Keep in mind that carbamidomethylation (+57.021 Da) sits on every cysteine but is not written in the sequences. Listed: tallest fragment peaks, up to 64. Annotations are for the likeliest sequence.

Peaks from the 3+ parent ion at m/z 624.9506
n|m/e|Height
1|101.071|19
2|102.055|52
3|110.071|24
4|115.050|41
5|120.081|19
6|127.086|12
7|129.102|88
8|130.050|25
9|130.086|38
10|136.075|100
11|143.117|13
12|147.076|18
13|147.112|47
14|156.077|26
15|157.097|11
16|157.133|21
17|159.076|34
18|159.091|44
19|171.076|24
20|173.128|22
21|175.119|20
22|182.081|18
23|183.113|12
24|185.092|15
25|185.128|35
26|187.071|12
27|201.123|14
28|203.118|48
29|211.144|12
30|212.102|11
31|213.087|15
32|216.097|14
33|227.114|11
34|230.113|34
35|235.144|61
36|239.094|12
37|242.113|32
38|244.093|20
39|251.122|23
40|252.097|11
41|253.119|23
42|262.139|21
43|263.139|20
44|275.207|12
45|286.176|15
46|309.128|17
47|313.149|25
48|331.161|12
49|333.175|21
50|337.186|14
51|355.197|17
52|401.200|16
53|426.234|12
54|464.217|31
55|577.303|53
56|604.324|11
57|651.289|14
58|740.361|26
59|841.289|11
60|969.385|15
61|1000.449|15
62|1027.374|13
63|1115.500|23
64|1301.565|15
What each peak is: 102.055 is Imm-E; 110.071 is Imm-H; 115.050 is b2; 129.102 is y1-H2O; 130.086 is y1-NH3; 147.112 is y1; 159.091 is Imm-W; 216.097 is a3; 244.093 is b3; 275.207 is y2; 604.324 is y5; 651.289 is y11++; 1115.500 is y10; 1301.565 is y11
Proposed peptide: GGETGAVWDDGSHDDVKK
Assignment confidence: 0.90
Other contenders: nothing close
Mods: none | Monoisotopic mass: 1871.8286 Da | Share of listed intensity explained: 28% | Bonds covered: 7 of 17 | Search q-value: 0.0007 | Source protein: Jacalin-related lectin 34 (JAL34, O04310) | Protein's organism: Arabidopsis thaliana | Precursor neutral mass: 1871.830 Da | Order not shown by the fragments: T4-V7, D9-H13, D14-V16

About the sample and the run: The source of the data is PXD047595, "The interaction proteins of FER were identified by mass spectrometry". The sample derives from Arabidopsis thaliana. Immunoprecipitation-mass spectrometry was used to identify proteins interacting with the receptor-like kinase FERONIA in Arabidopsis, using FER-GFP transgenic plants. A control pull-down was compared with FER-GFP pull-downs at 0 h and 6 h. The sample was digested using trypsin. Instrument: Q Exactive Plus; fragmentation: HCD.